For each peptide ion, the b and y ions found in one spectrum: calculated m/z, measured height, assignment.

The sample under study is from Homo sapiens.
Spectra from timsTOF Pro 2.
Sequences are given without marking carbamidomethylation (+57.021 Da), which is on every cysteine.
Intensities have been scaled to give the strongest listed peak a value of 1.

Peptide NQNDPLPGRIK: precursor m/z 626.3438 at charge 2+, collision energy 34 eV
- 243.1088 : 0.433 (b2)
- 357.1517 : 0.498 (b3)
- 472.1786 : 0.413 (b4)
- 473.3195 : 0.428 (y4)
- 569.2314 : 0.567 (b5)
- 570.3722 : 0.781 (y5)
- 682.3155 : 0.099 (b6)
- 683.4563 : 0.373 (y6)
- 780.5090 : 1.000 (y7)
- 895.5359 : 0.478 (y8)
- 992.4908 : 0.483 (b9)
- 1009.5789 : 0.313 (y9)

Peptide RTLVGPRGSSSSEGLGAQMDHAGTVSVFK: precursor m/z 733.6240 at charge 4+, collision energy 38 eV
- 294.1812 : 0.540 (y2)
- 473.2613 : 0.957 (y9(2+))
- 480.2816 : 0.767 (y4)
- 530.7747 : 0.810 (y10(2+))
- 596.2950 : 0.485 (y11(2+))
- 686.3524 : 0.411 (b14(2+))
- 724.3536 : 0.773 (y14(2+))
- 737.4192 : 0.540 (y7)
- 742.8944 : 0.896 (b15(2+))
- 808.4564 : 0.337 (y8)
- 870.9530 : 1.000 (b18(2+))
- 945.5153 : 0.319 (y9)
- 1060.5422 : 0.209 (y10)
- 1076.5024 : 0.552 (y22(2+))
- 1319.6412 : 0.393 (y12)
- 1319.6537 : 0.337 (b27(2+))

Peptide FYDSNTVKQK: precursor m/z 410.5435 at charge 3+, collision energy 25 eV
- 311.1390 : 0.717 (b2)
- 359.2163 : 1.000 (y6(2+))
- 402.7323 : 1.000 (y7(2+))
- 426.1660 : 0.592 (b3)
- 460.2458 : 0.603 (y8(2+))
- 502.3347 : 0.625 (y4)
- 513.1980 : 0.592 (b4)
- 541.7775 : 0.864 (y9(2+))
- 603.3824 : 0.636 (y5)
- 717.4254 : 0.951 (y6)
- 804.4574 : 0.717 (y7)
- 919.4843 : 0.272 (y8)

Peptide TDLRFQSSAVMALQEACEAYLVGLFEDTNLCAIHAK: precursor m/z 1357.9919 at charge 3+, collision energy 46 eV
- 794.8931 : 1.000 (y14(2+))
- 926.4877 : 0.237 (y8)
- 1027.5353 : 0.546 (y9)
- 1105.5636 : 0.680 (b10)
- 1418.6859 : 0.299 (y25(2+))

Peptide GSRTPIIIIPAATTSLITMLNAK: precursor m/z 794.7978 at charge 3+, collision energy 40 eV
- 218.1499 : 0.334 (y2)
- 332.1928 : 0.525 (y3)
- 363.2189 : 0.689 (b7(2+))
- 402.2096 : 0.344 (b4)
- 419.7609 : 0.478 (b8(2+))
- 445.2769 : 0.354 (y4)
- 476.3029 : 0.455 (b9(2+))
- 524.8293 : 0.445 (b10(2+))
- 560.3478 : 0.358 (b11(2+))
- 576.3174 : 0.324 (y5)
- 595.8664 : 0.421 (b12(2+))
- 612.3464 : 0.351 (b6)
- 677.3651 : 0.659 (y6)
- 716.3974 : 0.301 (y14(2+))
- 725.4305 : 0.552 (b7)
- 772.9395 : 0.298 (y15(2+))
- 790.4492 : 0.201 (y7)
- 838.5145 : 0.689 (b8)
- 903.5332 : 0.268 (y8)
- 951.5986 : 1.000 (b9)
- 990.5652 : 0.288 (y9)
- 1091.6129 : 0.074 (y10)
- 1118.6403 : 0.191 (b22(2+))
- 1119.6885 : 0.378 (b11)
- 1190.7256 : 0.284 (b12)
- 1192.6606 : 0.365 (y11)
- 1263.6978 : 0.117 (y12)
- 1291.7732 : 0.301 (b13)
- 1334.7349 : 0.308 (y13)
- 1431.7876 : 0.318 (y14)
- 1479.8529 : 0.268 (b15)

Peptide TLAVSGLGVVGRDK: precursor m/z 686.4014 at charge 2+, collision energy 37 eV
- 215.1390 : 0.216 (b2)
- 286.1761 : 0.703 (b3)
- 385.2445 : 0.130 (b4)
- 418.2408 : 0.120 (y3)
- 472.2766 : 0.166 (b5)
- 475.2623 : 0.321 (y4)
- 529.2980 : 0.176 (b6)
- 574.3307 : 0.501 (y5)
- 642.3821 : 0.182 (b7)
- 673.3992 : 0.222 (y6)
- 699.4036 : 0.124 (b8)
- 730.4206 : 0.477 (y7)
- 798.4720 : 0.112 (b9)
- 843.5047 : 0.250 (y8)
- 897.5404 : 0.124 (b10)
- 900.5261 : 0.569 (y9)
- 987.5582 : 1.000 (y10)
- 1086.6266 : 0.387 (y11)
- 1110.6630 : 0.052 (b12)
- 1157.6637 : 0.319 (y12)
- 1225.6899 : 0.174 (b13)
- 1270.7478 : 0.072 (y13)

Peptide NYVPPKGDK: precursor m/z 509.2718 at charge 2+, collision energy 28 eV
- 278.1135 : 0.562 (b2)
- 377.1819 : 0.715 (b3)
- 544.3090 : 0.528 (y5)
- 641.3617 : 0.681 (y6)
- 740.4301 : 1.000 (y7)

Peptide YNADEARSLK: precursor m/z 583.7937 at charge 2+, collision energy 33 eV
- 278.1135 : 0.176 (b2)
- 347.2289 : 0.173 (y3)
- 349.1506 : 0.260 (b3)
- 464.1776 : 0.273 (b4)
- 503.3300 : 0.219 (y4)
- 574.3671 : 0.322 (y5)
- 593.2202 : 0.129 (b5)
- 703.4097 : 0.250 (y6)
- 818.4366 : 0.566 (y7)
- 820.3584 : 0.149 (b7)
- 889.4738 : 1.000 (y8)
- 907.3904 : 0.061 (b8)
- 1003.5167 : 0.576 (y9)
- 1020.4745 : 0.254 (b9)

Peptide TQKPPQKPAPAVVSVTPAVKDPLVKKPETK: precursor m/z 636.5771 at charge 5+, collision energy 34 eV
- 230.1135 : 0.278 (b2)
- 358.2085 : 0.874 (b3)
- 365.7265 : 1.000 (y6(2+))
- 404.7374 : 0.596 (b7(2+))
- 455.2613 : 0.483 (b4)
- 471.8028 : 0.901 (y8(2+))
- 474.2558 : 0.477 (y4)
- 488.7823 : 0.643 (b9(2+))
- 520.3292 : 0.987 (y9(2+))
- 537.3087 : 0.695 (b10(2+))
- 572.8273 : 0.940 (b11(2+))
- 602.3508 : 0.483 (y5)
- 622.3615 : 0.788 (b12(2+))
- 641.8901 : 0.629 (y11(2+))
- 671.8957 : 0.490 (b13(2+))
- 680.3726 : 0.583 (b6)
- 691.4243 : 0.742 (y12(2+))
- 715.4117 : 0.550 (b14(2+))
- 726.9429 : 0.755 (y13(2+))
- 730.4457 : 0.556 (y6)
- 775.4692 : 0.940 (y14(2+))
- 815.4698 : 0.411 (b16(2+))
- 825.9931 : 0.874 (y15(2+))
- 829.5142 : 0.603 (y7)
- 875.5273 : 0.444 (y16(2+))
- 919.0433 : 0.060 (y17(2+))
- 968.5775 : 0.596 (y18(2+))
- 976.5574 : 0.384 (b9)
- 1039.6510 : 0.616 (y9)
- 1073.6102 : 0.517 (b10)
- 1154.6780 : 0.265 (y10)
- 1175.6783 : 0.271 (b23(2+))
- 1282.7729 : 0.470 (y11)